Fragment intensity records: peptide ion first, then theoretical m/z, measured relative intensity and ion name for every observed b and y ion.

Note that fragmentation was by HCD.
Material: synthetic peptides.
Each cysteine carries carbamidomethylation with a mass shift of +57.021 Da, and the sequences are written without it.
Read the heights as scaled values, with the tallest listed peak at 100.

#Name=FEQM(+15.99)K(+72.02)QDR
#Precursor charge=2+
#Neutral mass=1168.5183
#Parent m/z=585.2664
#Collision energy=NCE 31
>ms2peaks
175.119, 95 (y1)
277.118, 75 (b2)
290.146, 60 (y2)
309.664, 3 (y4^2+)
376.668, 1 (b5^2+)
383.182, 14 (y5^2+)
405.177, 34 (b3)
418.204, 74 (y3)
447.211, 39 (y6^2+)
498.211, 3 (b7^2+)
511.732, 10 (y7^2+)
552.212, 12 (b4)
618.321, 87 (y4)
752.328, 1 (b5)
765.356, 68 (y5)
880.387, 1 (b6)
893.415, 100 (y6)
995.414, 1 (b7)
1022.457, 25 (y7)

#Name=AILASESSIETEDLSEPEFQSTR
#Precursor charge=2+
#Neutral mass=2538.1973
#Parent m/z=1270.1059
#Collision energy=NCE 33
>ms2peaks
175.119, 28 (y1)
185.128, 30 (b2)
298.213, 30 (b3)
363.199, 17 (y3)
638.326, 24 (y5)
864.421, 100 (y7)
1080.496, 44 (y9)
1193.580, 20 (y10)
1308.607, 18 (y11)
1667.740, 30 (y14)

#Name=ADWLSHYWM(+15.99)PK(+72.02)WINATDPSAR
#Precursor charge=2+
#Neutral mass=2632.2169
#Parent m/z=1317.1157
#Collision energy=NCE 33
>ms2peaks
175.119, 8 (y1)
187.071, 2 (b2)
373.151, 9 (b3)
430.241, 100 (y4)
486.235, 2 (b4)
545.268, 3 (y5)
573.267, 3 (b5)
646.315, 2 (y6)
710.326, 9 (b6)
831.396, 7 (y8)
845.380, 8 (b12^2+)
873.389, 13 (b7)
944.480, 5 (y9)
1059.468, 5 (b8)
1130.559, 4 (y10)
1206.504, 3 (b9)
1427.728, 18 (y12)
1760.842, 3 (y14)